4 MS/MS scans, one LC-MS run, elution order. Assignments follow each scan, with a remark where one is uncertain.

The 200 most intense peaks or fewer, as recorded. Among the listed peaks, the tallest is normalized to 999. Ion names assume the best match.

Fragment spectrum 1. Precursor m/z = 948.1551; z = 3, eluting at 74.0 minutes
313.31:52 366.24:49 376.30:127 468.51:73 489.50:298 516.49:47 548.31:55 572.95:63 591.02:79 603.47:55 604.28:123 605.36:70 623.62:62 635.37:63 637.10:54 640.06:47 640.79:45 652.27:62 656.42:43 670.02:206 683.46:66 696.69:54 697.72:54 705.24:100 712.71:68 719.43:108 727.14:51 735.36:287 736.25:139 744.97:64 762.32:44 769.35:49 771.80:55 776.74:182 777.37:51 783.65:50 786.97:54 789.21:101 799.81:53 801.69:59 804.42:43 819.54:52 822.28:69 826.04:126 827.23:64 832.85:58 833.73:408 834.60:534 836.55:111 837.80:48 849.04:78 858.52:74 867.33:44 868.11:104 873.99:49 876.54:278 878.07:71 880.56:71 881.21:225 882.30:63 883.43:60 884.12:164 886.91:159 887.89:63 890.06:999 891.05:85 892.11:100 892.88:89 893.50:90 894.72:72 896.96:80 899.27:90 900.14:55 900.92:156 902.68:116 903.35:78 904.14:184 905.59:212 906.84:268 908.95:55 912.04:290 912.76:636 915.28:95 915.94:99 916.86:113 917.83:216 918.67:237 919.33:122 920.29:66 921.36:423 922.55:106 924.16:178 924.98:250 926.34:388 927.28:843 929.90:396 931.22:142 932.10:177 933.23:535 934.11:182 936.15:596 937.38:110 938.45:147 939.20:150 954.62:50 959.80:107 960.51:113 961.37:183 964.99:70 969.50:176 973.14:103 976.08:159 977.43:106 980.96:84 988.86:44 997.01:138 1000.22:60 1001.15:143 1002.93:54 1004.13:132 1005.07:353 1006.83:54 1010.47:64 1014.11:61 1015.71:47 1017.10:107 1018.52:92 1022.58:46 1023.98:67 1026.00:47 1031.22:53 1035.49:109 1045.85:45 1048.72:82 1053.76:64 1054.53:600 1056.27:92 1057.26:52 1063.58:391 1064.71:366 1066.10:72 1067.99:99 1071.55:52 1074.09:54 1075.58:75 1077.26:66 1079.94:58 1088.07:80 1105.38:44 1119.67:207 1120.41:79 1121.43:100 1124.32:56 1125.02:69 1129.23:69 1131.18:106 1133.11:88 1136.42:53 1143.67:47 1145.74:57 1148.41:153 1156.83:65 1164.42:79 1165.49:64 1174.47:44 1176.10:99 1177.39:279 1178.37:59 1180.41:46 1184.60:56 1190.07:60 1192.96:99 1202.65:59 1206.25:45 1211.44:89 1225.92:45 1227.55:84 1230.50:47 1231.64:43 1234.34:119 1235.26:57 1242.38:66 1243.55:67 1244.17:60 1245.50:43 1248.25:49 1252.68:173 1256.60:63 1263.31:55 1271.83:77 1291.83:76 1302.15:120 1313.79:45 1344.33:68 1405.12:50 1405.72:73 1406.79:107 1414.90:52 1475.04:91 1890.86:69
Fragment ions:
376.30,y1
489.50,y2
604.28,y3
735.36,y4
736.25,y4 13C
776.74,b12^2
833.73,b13^2
834.60,y5
836.55,b6
905.59,y6
954.62,y15^2
960.51,b16-H2O^2
969.50,b16^2
1004.13,y16^2
1005.07,b17^2
1054.53,b18^2
1063.58,y8
1234.34,b21^2 or y20-H2O^2
1271.83,y21^2
1291.83,y10
1406.79,y11
Peptide: [TMT6plex]-AGGM[Oxidation]HHVC[Carbamidomethyl]IEVDN[Deamidated]ISAAVMDLK[TMT6plex] (favoured); alternatively [TMT6plex]-AGGM[Oxidation]HHVC[Carbamidomethyl]IEVDNISAAVMDLK[TMT6plex] picked at isotope +1 (outside chance)
A deamidated peptide is hard to tell from a heavier isotope of the unmodified one.

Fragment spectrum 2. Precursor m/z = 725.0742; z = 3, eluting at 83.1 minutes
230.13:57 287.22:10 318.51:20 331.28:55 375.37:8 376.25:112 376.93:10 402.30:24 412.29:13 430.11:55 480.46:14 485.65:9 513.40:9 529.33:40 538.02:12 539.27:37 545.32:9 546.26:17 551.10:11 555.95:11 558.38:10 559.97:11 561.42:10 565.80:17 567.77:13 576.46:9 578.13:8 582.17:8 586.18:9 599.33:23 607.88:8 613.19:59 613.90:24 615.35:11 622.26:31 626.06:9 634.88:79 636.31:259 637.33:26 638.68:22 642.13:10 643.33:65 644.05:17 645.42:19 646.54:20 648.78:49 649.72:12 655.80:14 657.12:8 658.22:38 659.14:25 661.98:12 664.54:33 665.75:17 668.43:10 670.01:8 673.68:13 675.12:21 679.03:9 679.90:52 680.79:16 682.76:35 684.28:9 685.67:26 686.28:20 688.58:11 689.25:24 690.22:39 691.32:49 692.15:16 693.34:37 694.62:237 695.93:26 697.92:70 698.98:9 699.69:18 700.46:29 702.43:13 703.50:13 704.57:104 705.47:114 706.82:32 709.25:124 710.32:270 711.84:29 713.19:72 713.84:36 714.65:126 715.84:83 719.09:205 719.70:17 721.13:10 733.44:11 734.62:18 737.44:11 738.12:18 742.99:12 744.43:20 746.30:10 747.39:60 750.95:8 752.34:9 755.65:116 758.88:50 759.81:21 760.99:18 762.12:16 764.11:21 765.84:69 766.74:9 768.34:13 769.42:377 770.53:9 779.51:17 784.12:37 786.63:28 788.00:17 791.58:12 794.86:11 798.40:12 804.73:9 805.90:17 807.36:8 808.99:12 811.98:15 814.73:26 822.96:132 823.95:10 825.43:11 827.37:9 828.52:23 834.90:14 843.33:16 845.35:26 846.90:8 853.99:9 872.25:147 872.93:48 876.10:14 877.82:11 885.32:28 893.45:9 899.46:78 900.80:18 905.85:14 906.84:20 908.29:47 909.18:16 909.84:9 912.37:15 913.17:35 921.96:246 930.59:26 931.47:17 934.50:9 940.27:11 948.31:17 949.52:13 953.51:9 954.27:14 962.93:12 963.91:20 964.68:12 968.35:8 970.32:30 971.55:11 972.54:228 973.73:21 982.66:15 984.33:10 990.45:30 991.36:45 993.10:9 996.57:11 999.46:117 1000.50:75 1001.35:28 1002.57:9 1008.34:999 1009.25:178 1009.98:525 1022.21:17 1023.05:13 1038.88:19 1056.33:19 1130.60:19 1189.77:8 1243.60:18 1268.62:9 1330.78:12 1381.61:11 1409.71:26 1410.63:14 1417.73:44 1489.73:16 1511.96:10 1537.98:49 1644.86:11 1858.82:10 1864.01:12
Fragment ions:
376.25,y1
636.31,y3 or b4
705.47,b10^2
719.09,parent-H2O^3
747.39,y4-NH3
769.42,y10^2 or b11^2
872.25,y12-NH3^2
899.46,b13^2
1409.71,b10
1410.63,b10 13C
Peptide: [TMT6plex]-LAEALDLFERQM[Oxidation]LK[TMT6plex] with a sodium ion in place of a proton (+21.982 Da); the site is not settled (probable)

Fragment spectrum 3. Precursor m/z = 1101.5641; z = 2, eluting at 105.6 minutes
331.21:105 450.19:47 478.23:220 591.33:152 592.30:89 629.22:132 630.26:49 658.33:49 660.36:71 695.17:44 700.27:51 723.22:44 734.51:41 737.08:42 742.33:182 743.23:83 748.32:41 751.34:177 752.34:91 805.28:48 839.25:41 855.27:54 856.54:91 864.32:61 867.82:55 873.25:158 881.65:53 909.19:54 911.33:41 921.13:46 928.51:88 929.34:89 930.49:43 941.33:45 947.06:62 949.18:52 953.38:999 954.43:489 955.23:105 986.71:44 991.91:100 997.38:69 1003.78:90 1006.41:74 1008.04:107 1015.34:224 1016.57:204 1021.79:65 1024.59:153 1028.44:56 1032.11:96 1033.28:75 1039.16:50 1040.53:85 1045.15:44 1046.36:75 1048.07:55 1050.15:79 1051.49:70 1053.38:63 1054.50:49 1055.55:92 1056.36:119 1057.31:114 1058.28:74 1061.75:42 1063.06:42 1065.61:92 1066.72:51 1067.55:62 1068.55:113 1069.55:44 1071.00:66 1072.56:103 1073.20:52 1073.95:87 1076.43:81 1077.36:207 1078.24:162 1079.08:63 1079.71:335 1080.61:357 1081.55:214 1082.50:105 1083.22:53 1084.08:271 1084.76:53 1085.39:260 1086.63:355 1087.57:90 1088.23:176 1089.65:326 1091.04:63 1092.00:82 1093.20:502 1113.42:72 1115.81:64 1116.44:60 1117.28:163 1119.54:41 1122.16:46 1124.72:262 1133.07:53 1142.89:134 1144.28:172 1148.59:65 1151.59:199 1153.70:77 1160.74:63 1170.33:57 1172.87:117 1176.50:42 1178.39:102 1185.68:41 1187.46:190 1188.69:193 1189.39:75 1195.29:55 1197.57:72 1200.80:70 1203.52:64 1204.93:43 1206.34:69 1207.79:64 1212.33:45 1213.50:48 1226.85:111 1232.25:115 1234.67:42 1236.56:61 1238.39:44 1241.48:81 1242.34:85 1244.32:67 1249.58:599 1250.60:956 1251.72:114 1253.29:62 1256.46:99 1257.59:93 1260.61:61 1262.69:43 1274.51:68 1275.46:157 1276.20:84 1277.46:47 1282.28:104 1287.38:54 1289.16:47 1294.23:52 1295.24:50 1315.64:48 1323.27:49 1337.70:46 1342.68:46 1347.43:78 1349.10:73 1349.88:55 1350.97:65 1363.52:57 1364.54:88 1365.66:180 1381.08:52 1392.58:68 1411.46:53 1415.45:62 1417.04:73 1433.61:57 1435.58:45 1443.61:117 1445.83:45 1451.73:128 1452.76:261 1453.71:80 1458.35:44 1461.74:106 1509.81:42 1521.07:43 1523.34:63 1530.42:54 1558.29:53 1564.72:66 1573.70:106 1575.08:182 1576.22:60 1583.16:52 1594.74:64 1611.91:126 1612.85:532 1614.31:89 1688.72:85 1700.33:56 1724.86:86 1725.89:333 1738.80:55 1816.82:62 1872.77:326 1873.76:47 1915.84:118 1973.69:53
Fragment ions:
331.21,b1
450.19,a2
478.23,b2
591.33,b3
629.22,y6
630.26,y6 13C
742.33,y7
743.23,y7 13C
751.34,b4
752.34,b4 13C
928.51,y8
953.38,b6
954.43,b6 13C
1015.34,y9
1068.55,y10-H2O
1086.63,y10
1087.57,y10 13C
1116.44,b7
1187.46,b8
1249.58,y11
1256.46,b9-H2O
1257.59,b9-H2O 13C
1274.51,b9
1364.54,y12
1433.61,y13-H2O
1451.73,y13
1573.70,b11
1724.86,y15
Peptide: [TMT6plex]-TFLC[Carbamidomethyl]SDYASWINGAVIR (secure)

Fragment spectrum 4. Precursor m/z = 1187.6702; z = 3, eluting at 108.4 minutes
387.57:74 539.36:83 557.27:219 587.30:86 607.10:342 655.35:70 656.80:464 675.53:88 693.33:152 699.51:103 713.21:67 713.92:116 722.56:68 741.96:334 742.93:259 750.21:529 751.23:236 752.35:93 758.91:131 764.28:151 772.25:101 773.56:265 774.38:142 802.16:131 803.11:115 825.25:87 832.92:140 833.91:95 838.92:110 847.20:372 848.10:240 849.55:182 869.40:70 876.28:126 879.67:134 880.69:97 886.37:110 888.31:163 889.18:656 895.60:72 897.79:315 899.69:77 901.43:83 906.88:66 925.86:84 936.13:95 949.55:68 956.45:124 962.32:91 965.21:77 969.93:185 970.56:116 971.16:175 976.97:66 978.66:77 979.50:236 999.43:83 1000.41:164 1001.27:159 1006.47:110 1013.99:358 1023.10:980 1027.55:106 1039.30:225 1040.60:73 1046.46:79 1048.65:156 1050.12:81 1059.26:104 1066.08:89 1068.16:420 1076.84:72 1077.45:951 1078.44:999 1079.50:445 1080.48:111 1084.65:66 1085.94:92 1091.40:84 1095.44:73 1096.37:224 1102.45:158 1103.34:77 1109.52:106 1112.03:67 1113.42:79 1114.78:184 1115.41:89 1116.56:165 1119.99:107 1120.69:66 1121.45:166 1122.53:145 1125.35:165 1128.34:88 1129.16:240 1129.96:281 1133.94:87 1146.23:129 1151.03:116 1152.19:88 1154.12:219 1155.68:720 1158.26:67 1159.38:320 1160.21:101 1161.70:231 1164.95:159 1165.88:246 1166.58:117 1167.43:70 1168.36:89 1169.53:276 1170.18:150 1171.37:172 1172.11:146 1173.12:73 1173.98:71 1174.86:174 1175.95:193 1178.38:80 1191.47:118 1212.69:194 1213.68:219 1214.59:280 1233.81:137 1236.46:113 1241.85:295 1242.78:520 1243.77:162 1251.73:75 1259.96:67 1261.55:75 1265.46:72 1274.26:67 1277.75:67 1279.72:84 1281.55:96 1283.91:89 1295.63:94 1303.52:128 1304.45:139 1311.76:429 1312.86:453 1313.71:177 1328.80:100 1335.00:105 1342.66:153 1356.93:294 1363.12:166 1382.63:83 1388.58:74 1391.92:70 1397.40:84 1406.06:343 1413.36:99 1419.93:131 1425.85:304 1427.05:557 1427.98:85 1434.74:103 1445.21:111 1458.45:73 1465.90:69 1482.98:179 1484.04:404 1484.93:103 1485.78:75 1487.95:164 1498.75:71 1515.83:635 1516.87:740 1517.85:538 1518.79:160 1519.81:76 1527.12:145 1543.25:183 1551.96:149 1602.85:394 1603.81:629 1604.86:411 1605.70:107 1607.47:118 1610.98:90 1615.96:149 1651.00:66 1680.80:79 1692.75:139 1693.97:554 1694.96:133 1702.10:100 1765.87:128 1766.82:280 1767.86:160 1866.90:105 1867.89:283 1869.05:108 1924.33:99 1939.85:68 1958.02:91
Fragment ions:
587.30,b1
607.10,b7^2
656.80,b8^2
693.33,y6
741.96,b10^2
750.21,y7
751.23,y7 13C
773.56,b3
774.38,b3 13C
802.16,y15^2
847.20,b12^2
849.55,y8
869.40,b4-NH3
886.37,b4
897.79,b13^2
1039.30,y19^2
1077.45,y10
1212.69,b7
1241.85,b19^2
1303.52,y12
1311.76,b8
1425.85,b9
1465.90,b10-NH3
1498.75,y14-NH3
1515.83,y14
1516.87,y14 13C
1602.85,y15
1765.87,y16
1866.90,y17
Peptide: [TMT6plex]-K[TMT6plex]ADIINVVNGPITYSPDILPMVGPHQGVR picked at isotope +2 (uncertain); alternatively [TMT6plex]-K[TMT6plex]ADIINVVN[Deamidated]GPITYSPDILPMVGPHQGVR picked at isotope +1 (outside chance)
A deamidated peptide is hard to tell from a heavier isotope of the unmodified one.

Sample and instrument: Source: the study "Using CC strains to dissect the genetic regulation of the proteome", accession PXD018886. The specimen is from Mus musculus. Digestion enzyme: trypsin. Instrument used: Orbitrap Fusion Lumos. Fragmentation used: CID. Expect fragment mass errors of up to 0.5 m/z.